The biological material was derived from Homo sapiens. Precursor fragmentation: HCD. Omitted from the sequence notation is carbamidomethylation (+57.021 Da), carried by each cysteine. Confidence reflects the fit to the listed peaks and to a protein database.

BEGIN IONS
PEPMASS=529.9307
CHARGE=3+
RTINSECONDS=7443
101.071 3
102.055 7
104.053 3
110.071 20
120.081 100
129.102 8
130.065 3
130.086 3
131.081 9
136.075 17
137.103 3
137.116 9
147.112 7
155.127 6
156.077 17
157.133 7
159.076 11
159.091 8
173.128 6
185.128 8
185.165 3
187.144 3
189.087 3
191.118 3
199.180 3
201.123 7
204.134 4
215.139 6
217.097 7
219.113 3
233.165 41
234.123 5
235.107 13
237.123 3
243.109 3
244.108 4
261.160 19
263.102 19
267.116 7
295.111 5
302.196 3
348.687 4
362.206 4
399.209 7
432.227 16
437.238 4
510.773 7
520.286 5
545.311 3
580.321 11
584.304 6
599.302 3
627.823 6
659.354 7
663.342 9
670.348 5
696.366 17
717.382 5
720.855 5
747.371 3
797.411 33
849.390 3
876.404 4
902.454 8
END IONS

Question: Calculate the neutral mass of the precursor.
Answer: By the relation M = (m/z − 1.00728) × 3, M is 1586.770 Da.

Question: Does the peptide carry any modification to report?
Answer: The answer is no.

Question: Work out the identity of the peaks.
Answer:
y1 156.08
y5 580.32
y6 717.38
y8^2+ 437.24
y9^2+ 510.77
y10^2+ 584.30
y11^2+ 627.82
y12^2+ 663.34
y13^2+ 720.86
b2 263.10
a2 235.11
Imm-Q 101.07
Imm-H 110.07
Imm-F 120.08

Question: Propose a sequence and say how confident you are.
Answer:
1. FDASFFGVHPKQAH (0.99)

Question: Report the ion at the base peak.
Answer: That peak, m/z 120.081, is Imm-F: the immonium ion of phenylalanine.

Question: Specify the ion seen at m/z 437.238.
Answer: The m/z 437.238 peak is y8^2+, meaning the last 8 residues (GVHPKQAH), charge 2+.

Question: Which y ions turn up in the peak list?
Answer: y1, y5, y6, y8, y9, y10, y11, y12 and y13.

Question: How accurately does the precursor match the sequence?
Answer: The computed m/z is 529.9283; the error is therefore +4.6 ppm.